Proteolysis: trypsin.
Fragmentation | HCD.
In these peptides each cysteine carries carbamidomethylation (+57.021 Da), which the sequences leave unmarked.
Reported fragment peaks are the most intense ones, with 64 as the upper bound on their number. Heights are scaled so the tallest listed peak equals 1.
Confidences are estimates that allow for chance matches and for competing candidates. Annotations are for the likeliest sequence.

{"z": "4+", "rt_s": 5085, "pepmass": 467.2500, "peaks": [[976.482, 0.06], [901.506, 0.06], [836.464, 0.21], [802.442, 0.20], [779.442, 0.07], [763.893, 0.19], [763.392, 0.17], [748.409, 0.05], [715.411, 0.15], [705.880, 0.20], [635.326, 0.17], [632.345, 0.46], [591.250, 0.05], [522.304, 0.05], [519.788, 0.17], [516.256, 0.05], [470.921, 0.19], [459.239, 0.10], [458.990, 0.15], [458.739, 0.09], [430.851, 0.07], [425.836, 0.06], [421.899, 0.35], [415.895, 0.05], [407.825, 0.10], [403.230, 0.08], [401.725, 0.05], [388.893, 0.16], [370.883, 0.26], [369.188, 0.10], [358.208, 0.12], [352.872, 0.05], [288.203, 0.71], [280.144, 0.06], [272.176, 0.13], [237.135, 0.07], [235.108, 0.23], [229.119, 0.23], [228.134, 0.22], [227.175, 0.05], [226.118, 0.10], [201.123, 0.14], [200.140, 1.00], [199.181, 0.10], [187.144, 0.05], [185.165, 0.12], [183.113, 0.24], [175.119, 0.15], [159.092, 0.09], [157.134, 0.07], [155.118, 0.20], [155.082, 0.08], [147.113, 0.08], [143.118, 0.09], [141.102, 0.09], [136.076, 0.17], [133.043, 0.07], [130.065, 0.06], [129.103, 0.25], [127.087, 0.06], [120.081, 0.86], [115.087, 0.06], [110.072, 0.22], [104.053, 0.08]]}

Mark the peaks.
175.119 = y1+, 288.203 = y2+, 403.230 = y3+, 715.411 = y6+, 358.208 = y6++, 802.442 = y7+, 401.725 = y7++, 901.506 = y8+, 519.788 = y9++, 632.345 = y11++, 421.899 = y11+++, 705.880 = y12++, 470.921 = y12+++, 763.392 = y13++, 228.134 = b2+, 200.140 = a2+, 199.181 = int. IL-CO, 201.123 = int. LD-CO, 226.118 = int. PQ, 227.175 = int. IL, 229.119 = int. LD, 237.135 = int. HV, 110.072 = imm. H, 120.081 = imm. F, 763.893 = y13++ isotope

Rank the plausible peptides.
NILDFPQHVSPSKDIR
Probability correct: 0.90